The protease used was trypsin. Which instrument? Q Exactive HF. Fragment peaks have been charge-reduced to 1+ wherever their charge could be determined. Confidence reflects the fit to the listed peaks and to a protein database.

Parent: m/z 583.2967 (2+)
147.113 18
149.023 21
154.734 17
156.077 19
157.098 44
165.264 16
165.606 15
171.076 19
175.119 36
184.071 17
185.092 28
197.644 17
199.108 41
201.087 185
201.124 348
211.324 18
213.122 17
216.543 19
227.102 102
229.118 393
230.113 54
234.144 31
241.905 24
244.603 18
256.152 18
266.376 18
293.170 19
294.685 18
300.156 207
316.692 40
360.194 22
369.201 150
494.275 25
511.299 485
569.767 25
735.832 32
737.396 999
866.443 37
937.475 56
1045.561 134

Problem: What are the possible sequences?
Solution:
* DLAEPEPAPAR 99%

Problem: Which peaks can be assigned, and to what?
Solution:
* 175.119 = y1
* 199.108 = int. EP-CO
* 201.087 = int. AE
* 201.124 = a2
* 227.102 = int. EP
* 229.118 = b2
* 256.152 = y5^2+
* 300.156 = b3
* 360.194 = y7-H2O^2+
* 369.201 = y7^2+
* 494.275 = y5-NH3
* 511.299 = y5
* 737.396 = y7
* 866.443 = y8
* 937.475 = y9

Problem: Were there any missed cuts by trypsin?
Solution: None present.